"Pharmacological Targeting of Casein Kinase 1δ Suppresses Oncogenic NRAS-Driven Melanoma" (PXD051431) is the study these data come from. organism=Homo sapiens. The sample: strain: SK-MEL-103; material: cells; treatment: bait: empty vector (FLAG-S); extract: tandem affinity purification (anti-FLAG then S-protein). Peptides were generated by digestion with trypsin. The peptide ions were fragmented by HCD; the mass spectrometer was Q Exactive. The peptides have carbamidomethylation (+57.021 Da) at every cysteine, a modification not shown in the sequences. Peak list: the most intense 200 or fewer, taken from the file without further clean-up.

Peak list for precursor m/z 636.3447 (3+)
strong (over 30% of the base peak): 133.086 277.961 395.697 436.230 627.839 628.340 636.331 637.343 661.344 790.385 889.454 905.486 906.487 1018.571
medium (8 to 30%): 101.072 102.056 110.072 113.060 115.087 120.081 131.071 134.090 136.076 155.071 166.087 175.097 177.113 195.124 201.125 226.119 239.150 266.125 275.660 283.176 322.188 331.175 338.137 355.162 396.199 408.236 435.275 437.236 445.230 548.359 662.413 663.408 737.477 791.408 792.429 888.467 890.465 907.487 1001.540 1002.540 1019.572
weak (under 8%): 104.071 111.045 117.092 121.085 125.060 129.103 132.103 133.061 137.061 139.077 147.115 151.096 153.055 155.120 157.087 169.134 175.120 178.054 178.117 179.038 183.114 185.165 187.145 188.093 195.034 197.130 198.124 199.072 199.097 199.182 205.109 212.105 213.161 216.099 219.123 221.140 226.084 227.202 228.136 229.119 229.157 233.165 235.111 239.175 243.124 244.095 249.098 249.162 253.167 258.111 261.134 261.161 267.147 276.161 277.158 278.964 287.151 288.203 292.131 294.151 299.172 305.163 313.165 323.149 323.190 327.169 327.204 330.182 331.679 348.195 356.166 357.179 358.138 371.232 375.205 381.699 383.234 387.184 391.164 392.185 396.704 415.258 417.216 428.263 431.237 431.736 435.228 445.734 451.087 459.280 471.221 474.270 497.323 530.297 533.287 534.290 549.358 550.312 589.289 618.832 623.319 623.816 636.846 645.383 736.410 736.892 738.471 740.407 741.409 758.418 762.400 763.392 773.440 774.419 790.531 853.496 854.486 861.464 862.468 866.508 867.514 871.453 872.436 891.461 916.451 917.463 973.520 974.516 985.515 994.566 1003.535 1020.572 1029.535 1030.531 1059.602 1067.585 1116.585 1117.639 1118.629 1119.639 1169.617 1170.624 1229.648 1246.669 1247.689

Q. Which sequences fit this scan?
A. HQGLPQEVLNENLLRF (0.99)

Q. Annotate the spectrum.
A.
- y1, 166.087
- y2, 322.188
- y3, 435.275
- y4, 548.359
- y7, 905.486
- y8, 1018.571
- y9, 1117.639
- b2, 266.125
- b3, 323.149
- b4, 436.230
- b5, 533.287
- b5 2+, 267.147
- b6, 661.344
- b6 2+, 331.175
- b7, 790.385
- b7 2+, 395.697
- b8, 889.454
- b8 2+, 445.230
- b9, 1002.540
- b10, 1116.585
- b11 2+, 623.319
- y2-NH3, 305.163
- y6-NH3, 774.419
- y7-NH3, 888.467
- y8-NH3, 1001.540
- y10-NH3, 1229.648
- b2-NH3, 249.098
- b7-NH3 2+, 387.184
- b8-NH3, 872.436
- b9-NH3, 985.515
- a4, 408.236
- a8, 861.464
- internal VL-CO, 185.165
- internal PQ-CO, 198.124
- internal EV-CO, 201.125
- internal VL, 213.161
- internal NE-CO, 216.099
- internal NE-H2O, 226.084
- internal PQ, 226.119
- internal LN, 228.136
- internal EV, 229.119
- internal NE, 244.095
- internal QE, 258.111
- internal QGL, 299.172
- internal VLN, 327.204
- internal PQE, 355.162
- internal QEV, 357.179
- internal NEN, 358.138
- internal LNEN, 471.221
- internal NLLR, 497.323
- imm Q, 101.072
- imm E, 102.056
- imm H, 110.072
- imm F, 120.081
- imm F M+1, 121.085
- y2 M+1, 323.190
- b6 2+ M+1, 331.679
- internal PQE M+1, 356.166
- b7 2+ M+1, 396.199
- b7 2+ M+2, 396.704
- b4 M+1, 437.236
- b8 2+ M+1, 445.734
- b5 M+1, 534.290
- y4 M+1, 549.358
- b11 2+ M+1, 623.816
- a8 M+1, 862.468
- b8 M+1, 890.465
- b8 M+2, 891.461
- y7 M+1, 906.487
- y7 M+2, 907.487
- b9 M+1, 1003.535
- y8 M+1, 1019.572
- y8 M+2, 1020.572